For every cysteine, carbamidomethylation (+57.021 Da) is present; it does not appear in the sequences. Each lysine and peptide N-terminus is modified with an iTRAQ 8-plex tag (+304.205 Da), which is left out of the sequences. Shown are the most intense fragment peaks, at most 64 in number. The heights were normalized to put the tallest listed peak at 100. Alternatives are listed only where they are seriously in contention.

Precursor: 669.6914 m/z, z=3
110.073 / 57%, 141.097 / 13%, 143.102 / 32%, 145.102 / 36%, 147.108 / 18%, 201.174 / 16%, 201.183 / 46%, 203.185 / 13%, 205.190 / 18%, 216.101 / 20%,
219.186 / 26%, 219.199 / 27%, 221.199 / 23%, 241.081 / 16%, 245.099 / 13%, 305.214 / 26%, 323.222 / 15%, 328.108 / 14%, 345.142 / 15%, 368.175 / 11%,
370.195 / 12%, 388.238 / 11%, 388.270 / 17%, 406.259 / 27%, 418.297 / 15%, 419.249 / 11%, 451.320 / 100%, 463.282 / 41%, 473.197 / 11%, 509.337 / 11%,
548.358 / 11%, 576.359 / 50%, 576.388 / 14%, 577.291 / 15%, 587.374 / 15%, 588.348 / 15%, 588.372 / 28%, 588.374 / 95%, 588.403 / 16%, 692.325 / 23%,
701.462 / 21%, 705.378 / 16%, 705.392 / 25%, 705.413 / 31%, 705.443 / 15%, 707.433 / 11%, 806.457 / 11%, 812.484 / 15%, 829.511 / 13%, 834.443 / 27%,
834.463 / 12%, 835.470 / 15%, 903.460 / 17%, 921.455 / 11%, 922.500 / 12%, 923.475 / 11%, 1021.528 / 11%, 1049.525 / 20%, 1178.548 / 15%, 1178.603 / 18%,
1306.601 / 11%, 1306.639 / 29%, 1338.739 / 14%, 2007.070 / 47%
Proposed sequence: TGLEESQEQIHK
Reliability: 99%
Not ruled out: none close
Mods: only the fixed ones
Molecular formula: C72[13C]14H143N23[15N]2O29
Calculated mass: 2006.0894 Da
Mass error: -18.4 ppm
Share of listed intensity explained: 44%
Cleavages seen: 10 of 11
Neutral mass: 2006.052 Da
Residues whose order the peaks leave open: S6-Q7
Labelled peaks: 451.320 y(1)+; 588.374 y(2)+; 701.462 y(3)+; 829.511 y(4)+; 406.259 b(1)+; 463.282 b(2)+; 576.359 b(3)+; 705.413 b(4)+; 834.443 b(5)+; 1049.525 b(7)+; 1178.603 b(8)+; 1306.639 b(9)+; 812.484 y(4)-NH3+; 903.460 b(6)-H2O+; 806.457 a(5)+; 345.142 ESQ internal; 473.197 SQEQ internal; 110.073 immonium H; 305.214 whole tag

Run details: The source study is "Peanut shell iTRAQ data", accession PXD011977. The sample originates from Arachis hypogaea. Conditions of this sample: run type: fraction series; material: shell; extract: high-pH reversed-phase peptide fraction; itraq channels: mixed treatment conditions. The digesting enzyme was trypsin. Instrument | TripleTOF 5600.